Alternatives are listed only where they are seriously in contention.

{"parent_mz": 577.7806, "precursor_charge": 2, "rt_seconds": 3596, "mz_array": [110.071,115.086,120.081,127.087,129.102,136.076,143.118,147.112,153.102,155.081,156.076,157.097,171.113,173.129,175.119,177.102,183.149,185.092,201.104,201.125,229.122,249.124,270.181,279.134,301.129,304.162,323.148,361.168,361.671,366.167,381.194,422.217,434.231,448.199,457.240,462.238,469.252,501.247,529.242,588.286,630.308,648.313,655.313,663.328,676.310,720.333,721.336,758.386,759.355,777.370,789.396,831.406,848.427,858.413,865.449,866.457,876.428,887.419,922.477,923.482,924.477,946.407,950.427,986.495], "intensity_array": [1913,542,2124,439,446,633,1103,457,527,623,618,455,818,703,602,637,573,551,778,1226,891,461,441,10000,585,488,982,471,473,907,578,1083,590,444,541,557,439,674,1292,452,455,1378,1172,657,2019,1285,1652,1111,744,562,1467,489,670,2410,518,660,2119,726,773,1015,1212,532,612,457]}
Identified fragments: y2 (279.134), y3 (366.167), b2 (229.122), b4 (529.242), b5 (676.310), b6 (789.396), b7 (876.428), b7-H2O (858.413), a2 (201.125), a4 (501.247), a5 (648.313), a7 (848.427), int SP-CO (157.097), int SP (185.092), int YH (301.129), int YHF (448.199), Imm-H (110.071), Imm-F (120.081), Imm-Y (136.076)
Shortlist:
- VEYHFLSPY, firm, 98%
Mods: none | Formula: C57H75N11O15 | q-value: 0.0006 | Protein match: Transferrin receptor protein 1 (Tfrc, Q62351) | Protein positions: 684-692 | Precursor neutral mass: 1153.547 Da | Residues the ladder does not order: V1-E2, Y3-H4, P8-Y9

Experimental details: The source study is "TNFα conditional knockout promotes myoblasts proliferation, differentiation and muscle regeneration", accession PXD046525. The sample comes from Mus musculus. Conditions of this sample: material: primary myoblasts; genotype: floxed control (Tnf flox); time: 2 days differentiation; extract: cytoplasmic protein fraction. Peptides were generated by digestion with trypsin. Spectra were acquired by HCD fragmentation; the instrument was Orbitrap Exploris 480.